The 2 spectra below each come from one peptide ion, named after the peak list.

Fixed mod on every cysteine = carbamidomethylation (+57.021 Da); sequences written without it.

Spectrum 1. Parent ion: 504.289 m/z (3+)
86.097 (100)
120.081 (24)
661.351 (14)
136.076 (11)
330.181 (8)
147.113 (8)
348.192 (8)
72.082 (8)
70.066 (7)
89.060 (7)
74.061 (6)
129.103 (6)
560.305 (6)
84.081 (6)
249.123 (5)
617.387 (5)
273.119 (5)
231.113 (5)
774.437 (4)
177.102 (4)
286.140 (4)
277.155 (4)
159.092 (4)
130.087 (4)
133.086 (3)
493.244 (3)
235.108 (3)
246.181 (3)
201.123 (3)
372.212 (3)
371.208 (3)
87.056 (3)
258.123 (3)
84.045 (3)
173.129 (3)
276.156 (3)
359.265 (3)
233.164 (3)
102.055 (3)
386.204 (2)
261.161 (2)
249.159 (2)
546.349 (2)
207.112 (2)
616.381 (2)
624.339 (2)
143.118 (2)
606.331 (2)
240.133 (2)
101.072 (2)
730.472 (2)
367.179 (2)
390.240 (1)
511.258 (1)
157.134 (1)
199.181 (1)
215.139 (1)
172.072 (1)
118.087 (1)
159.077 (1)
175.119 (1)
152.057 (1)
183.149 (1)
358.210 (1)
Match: LSFLYLITGNLEK (0.98)
Mods: none; Molecular formula: C72H115N15O20; Calculated mass: 1509.8443 Da; Bond coverage: 8 of 12; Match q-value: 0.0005; Neutral mass: 1509.845 Da
Peak assignments: 74.061 y1²⁺, 84.045 immonium E-H2O, 84.081 immonium K-NH3, 86.097 immonium L/I, 87.056 immonium N, 102.055 immonium E, 120.081 immonium F, 129.103 y1-H2O, 130.087 y1-NH3, 136.076 immonium Y, 147.113 y1, 159.077 internal TG, 172.072 internal GN, 173.129 a2, 201.123 b2, 207.112 internal SF-CO, 215.139 internal IT, 233.164 internal FL-CO, 235.108 internal SF, 249.159 internal LY-CO, 261.161 internal FL, 273.119 internal TGN, 276.156 y2, 277.155 internal LY, 330.181 b3-H2O, 348.192 b3, 372.212 y3-NH3, 386.204 internal ITGN, 390.240 internal LYL, 511.258 internal SFLY, 560.305 y5, 606.331 b5-H2O, 624.339 b5, 661.351 y6, 774.437 y7

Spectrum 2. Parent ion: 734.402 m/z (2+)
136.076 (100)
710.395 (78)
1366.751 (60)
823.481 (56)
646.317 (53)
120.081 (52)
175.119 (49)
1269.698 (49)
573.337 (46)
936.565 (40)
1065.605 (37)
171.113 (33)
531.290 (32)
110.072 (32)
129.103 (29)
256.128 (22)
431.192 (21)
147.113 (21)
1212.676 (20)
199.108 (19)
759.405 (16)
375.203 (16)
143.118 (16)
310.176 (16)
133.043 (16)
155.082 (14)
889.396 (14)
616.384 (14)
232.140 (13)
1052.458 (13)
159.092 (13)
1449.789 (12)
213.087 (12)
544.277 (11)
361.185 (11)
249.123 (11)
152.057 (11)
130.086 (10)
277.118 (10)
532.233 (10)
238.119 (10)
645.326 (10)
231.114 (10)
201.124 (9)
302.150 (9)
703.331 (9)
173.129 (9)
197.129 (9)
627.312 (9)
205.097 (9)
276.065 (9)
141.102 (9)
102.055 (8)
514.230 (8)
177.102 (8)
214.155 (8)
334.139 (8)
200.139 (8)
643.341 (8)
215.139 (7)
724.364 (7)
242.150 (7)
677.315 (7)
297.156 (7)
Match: TPGFEIIHGLLDR (0.99)
Mods: none; Molecular formula: C67H106N18O19; Calculated mass: 1466.7882 Da; Bond coverage: 9 of 12; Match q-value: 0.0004; Neutral mass: 1466.789 Da
Peak assignments: 102.055 immonium E, 110.072 immonium H, 120.081 immonium F, 155.082 internal PG, 171.113 a2, 175.119 y1, 177.102 internal GF-CO, 199.108 b2, 205.097 internal GF, 238.119 b3-H2O, 249.123 internal FE-CO, 256.128 b3, 277.118 internal FE, 302.150 internal PGF, 334.139 internal GFE, 431.192 internal PGFE, 514.230 b5-H2O, 544.277 internal PGFEI, 573.337 y5, 627.312 b6-H2O, 645.326 b6, 710.395 y6, 823.481 y7, 936.565 y8, 1065.605 y9, 1212.676 y10, 1269.698 y11, 1366.751 y12

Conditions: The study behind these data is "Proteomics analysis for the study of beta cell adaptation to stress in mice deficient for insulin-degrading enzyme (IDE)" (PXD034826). The analysed material came from Mus musculus. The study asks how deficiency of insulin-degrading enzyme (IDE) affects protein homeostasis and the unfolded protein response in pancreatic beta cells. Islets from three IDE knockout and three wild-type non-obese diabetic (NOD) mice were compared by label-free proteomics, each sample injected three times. The enzyme used for digestion was trypsin. The peptides were measured on timsTOF. Processing: isotope clusters collapsed and converted to charge 1; other peaks left as measured.